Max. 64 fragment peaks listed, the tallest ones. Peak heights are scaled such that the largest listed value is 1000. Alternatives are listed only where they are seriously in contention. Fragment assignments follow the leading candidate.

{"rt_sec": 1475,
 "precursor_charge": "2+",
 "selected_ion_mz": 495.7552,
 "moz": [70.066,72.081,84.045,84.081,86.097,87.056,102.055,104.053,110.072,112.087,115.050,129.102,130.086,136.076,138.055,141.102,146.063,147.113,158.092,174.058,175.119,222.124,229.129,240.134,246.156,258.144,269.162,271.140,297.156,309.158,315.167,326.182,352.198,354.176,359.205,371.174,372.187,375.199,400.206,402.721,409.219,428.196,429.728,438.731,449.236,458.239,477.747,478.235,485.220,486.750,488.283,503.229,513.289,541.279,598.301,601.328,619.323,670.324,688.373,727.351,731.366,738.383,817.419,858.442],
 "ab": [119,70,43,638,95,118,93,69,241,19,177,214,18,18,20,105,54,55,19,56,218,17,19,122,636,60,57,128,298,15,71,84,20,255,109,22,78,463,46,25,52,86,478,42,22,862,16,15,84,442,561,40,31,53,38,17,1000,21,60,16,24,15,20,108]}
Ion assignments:
175.119 → y1 +R
246.156 → y2 +A
375.199 → y3 +E
488.283 → y4 +L
619.323 → y5 +M
372.187 → b2 +EK[GG]
503.229 → b3 +M
158.092 → y1-NH3
229.129 → y2-NH3
354.176 → b2-H2O
485.220 → b3-H2O
598.301 → b4-H2O
727.351 → b5-H2O
102.055 → a1
486.750 → p-H2O^2
84.045 → imm(E-H2O)
86.097 → imm(L/I)
104.053 → imm(M)
112.087 → imm(R-NH3)
Top hit: EK[GG]MLEAR
Probability correct: 99%
Calculated mass: 989.4964 Da
Mass error: -0.6 ppm
Share of listed intensity explained: 46%
Cleavages seen: 5 of 6
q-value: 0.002
Neutral mass: 989.496 Da
Residues whose order the peaks leave open: E1-K2

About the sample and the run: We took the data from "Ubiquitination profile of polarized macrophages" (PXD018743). Sample organism: Mus musculus. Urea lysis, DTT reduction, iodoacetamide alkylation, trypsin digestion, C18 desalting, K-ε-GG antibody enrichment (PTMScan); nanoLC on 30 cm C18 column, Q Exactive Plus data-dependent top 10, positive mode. Sample details: material: macrophages; treatment: lipopolysaccharide; extract: K-ε-GG ubiquitin remnant peptide enrichment. The proteins had been digested by trypsin. Fragmentation method: HCD.